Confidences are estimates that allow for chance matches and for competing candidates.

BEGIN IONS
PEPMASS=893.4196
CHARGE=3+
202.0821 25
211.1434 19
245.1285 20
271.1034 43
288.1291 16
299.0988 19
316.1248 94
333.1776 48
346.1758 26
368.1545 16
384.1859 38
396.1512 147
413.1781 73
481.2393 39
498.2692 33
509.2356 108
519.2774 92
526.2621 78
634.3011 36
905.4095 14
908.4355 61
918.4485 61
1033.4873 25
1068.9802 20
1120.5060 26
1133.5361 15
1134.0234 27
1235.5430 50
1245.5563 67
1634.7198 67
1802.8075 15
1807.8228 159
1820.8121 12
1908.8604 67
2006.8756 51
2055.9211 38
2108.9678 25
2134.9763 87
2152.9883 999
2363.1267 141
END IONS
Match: SGGNPIPFTPGHRDPDDNAVDSVGEK (99%)
Modifications: none
Calculated mass: 2677.2368 Da
Precursor mass error: +0.1 ppm
Intensity explained: 83%
Cleavages seen: 13 of 25
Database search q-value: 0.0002
Matched peaks:
333.1776  y3
519.2774  y5
634.3011  y6
918.4485  y9
1033.4873  y10
1245.5563  y12
1807.8228  y17
1908.8604  y18
2055.9211  y19
2152.9883  y20
1133.5361  y21(2+)
2363.1267  y22
202.0821  b3
316.1248  b4
413.1781  b5
526.2621  b6
2134.9763  y20-H2O
299.0988  b4-NH3
396.1512  b5-NH3
509.2356  b6-NH3
288.1291  a4
498.2692  a6
211.1434  int PI
245.1285  int PF
346.1758  int PFT

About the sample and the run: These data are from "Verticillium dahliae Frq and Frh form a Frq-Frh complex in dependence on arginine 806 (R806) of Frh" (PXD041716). The material is from Verticillium dahliae JR2. Sample conditions: strain: JR2; material: mycelium; medium: simulated xylem medium; time: 2 days; extract: GFP pull-down eluate. Proteolysis: trypsin. Mass spectrometer: Q Exactive HF. The software merged each recognised isotope cluster into one peak at charge 1.